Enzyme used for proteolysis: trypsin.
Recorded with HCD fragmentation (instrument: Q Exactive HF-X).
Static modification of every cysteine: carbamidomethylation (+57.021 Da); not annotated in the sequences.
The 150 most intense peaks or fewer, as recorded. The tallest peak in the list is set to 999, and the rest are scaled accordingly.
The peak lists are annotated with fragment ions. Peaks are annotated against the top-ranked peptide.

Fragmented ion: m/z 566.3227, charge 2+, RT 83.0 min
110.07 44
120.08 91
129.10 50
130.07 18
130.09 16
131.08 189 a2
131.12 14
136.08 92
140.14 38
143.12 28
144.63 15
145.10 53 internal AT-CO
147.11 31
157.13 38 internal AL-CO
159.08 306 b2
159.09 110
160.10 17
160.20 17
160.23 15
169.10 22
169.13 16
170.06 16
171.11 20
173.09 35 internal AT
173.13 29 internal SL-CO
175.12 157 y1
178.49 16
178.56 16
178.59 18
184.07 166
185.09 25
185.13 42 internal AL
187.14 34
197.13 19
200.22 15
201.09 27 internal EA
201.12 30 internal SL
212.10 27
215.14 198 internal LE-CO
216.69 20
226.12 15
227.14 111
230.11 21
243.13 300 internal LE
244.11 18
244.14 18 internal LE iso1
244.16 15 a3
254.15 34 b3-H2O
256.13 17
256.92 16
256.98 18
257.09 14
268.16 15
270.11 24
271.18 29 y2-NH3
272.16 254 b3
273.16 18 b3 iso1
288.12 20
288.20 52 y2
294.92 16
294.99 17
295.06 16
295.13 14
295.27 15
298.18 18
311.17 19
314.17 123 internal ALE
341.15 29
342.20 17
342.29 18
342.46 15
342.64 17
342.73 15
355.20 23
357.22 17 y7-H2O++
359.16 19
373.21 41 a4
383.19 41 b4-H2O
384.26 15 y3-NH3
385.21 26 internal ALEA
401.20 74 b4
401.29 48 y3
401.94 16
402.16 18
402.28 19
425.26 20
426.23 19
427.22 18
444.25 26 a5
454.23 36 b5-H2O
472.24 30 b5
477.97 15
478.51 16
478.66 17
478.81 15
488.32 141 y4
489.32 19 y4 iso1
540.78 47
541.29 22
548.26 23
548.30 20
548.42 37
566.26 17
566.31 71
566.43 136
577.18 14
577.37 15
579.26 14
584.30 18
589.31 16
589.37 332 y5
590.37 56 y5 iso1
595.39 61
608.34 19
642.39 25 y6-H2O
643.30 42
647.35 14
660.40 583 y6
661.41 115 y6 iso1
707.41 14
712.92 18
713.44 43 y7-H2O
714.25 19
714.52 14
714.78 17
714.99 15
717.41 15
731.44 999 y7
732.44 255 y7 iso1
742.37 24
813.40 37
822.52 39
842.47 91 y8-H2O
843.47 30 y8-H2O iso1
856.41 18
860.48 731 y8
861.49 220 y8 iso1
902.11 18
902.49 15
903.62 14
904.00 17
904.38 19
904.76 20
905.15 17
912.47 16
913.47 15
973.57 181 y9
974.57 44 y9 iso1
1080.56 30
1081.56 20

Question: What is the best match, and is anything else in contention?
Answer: SALEAATSLLR (confidence 99%)

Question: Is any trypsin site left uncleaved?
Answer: No missed cleavages.